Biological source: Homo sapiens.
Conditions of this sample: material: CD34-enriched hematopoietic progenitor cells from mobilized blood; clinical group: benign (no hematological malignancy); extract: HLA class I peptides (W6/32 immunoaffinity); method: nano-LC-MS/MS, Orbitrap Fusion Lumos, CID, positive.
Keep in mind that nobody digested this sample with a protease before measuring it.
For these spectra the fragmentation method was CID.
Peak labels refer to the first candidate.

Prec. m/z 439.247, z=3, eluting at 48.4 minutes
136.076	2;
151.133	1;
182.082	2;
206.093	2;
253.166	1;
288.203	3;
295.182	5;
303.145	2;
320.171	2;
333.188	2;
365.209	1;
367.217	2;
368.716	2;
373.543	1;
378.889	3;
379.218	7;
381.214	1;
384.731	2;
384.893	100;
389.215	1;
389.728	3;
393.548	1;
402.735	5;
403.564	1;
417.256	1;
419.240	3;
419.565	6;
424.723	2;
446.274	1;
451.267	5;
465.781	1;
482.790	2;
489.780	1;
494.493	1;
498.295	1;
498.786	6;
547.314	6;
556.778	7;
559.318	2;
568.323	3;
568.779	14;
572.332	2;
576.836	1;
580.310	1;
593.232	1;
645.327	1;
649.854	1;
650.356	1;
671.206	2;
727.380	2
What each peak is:
182.082: y1 +Y
451.267: y3 +LR
580.310: y4 +E
727.380: y5 +F
498.786: y7(2+) +LR
576.836: y8(2+) +R
384.893: y8(3+)
320.171: b2 +YR
295.182: b4(2+) +LR
368.716: b5(2+) +F
489.780: b7(2+) +EL
568.323: y8-17(2+)
303.145: b2-17
572.332: b4-17
424.723: b6-17(2+)
559.318: b8-17(2+)
136.076: immonium Y
Possible peptides:
1. YRLRFELRY - confident
Modifications: none | Calculated monoisotopic mass: 1314.7197 Da | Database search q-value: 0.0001 | Protein match: Interleukin-6 receptor subunit alpha (IL6R, P08887) | Species: Homo sapiens | Precursor neutral mass: 1314.719 Da | Order taken from the database: L3-R4